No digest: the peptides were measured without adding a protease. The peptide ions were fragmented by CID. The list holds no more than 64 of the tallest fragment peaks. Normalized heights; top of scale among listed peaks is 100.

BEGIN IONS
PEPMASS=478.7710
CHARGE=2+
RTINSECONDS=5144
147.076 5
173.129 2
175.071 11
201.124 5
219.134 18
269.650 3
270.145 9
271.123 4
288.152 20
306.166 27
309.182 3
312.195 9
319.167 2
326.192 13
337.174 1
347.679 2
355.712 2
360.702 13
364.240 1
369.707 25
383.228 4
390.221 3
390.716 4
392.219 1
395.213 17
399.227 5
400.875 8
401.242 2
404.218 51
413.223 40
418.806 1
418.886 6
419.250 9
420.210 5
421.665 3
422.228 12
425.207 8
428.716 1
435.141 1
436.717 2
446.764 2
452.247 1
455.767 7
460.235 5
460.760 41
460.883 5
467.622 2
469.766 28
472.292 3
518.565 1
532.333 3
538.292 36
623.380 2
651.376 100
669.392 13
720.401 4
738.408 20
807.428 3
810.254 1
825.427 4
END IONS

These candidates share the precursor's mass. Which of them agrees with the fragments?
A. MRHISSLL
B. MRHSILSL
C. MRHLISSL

C
Matching b and y ions: 9 for A, 9 for B and 14 for C.

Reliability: 0.99
Ion assignments: 651.376 = b5 | 404.218 = b7-H2O++ | 413.223 = b7++ | 538.292 = b4 | 469.766 = p-H2O++ | 306.166 = y3 | 369.707 = b6++ | 288.152 = b2 | 738.408 = b6 | 219.134 = y2 | 326.192 = b5++ | 669.392 = y6 | 360.702 = b6-H2O++ | 175.071 = internal SS | 419.250 = y4 | 425.207 = b3 | 201.124 = y2-H2O | 147.076 = internal SS-CO | 720.401 = b6-H2O | 271.123 = b2-NH3 | 807.428 = b7-H2O | 532.333 = y5 | 269.650 = b4++ | 401.242 = y4-H2O | 623.380 = a5